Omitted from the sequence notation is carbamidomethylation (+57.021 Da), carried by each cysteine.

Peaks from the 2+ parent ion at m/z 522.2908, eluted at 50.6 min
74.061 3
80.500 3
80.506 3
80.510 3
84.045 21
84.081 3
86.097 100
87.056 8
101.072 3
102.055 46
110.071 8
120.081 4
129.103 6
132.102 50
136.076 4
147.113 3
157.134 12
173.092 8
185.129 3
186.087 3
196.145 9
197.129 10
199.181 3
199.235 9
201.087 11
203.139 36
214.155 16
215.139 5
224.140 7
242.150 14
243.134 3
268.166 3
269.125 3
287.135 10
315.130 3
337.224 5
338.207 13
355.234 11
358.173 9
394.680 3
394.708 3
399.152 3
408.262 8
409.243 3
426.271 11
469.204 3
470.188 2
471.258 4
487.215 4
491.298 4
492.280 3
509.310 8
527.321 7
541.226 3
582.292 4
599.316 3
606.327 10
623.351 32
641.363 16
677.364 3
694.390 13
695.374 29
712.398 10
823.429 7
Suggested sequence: QIIATNAEAL
Assignment confidence: 0.99
Competing matches: none
Mods: none | Calculated mass: 1042.5659 Da | Precursor error: +1.1 ppm | Matched intensity: 79% | Bonds covered: 8 of 9 | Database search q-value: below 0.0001 | From protein: 6-phospho-beta-glucosidase (bglA, A0A0B7GVP2) | Order not fixed by the main ion series: Q1-I2
Explained peaks:
74.061	immonium T
84.045	immonium E-H2O
86.097	immonium L/I
87.056	immonium N
101.072	a1
102.055	immonium E
132.102	y1
173.092	internal-AT
185.129	y2-H2O
186.087	internal-NA
201.087	internal-AE
203.139	y2
214.155	a2
224.140	b2-H2O
242.150	b2
269.125	internal-ATN-H2O
287.135	internal-ATN
315.130	internal-NAE
337.224	b3-H2O
338.207	b3-NH3
355.234	b3
358.173	internal-ATNA
408.262	b4-H2O
409.243	b4-NH3
426.271	b4
509.310	b5-H2O
527.321	b5
623.351	b6-H2O
641.363	b6
694.390	b7-H2O
695.374	b7-NH3
712.398	b7
823.429	b8-H2O

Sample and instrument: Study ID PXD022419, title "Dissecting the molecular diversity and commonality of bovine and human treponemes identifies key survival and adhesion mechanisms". Sample conditions: organism: Treponema phagedenis; material: cell pellet. The sample was digested using trypsin. Instrument of acquisition: Q Exactive.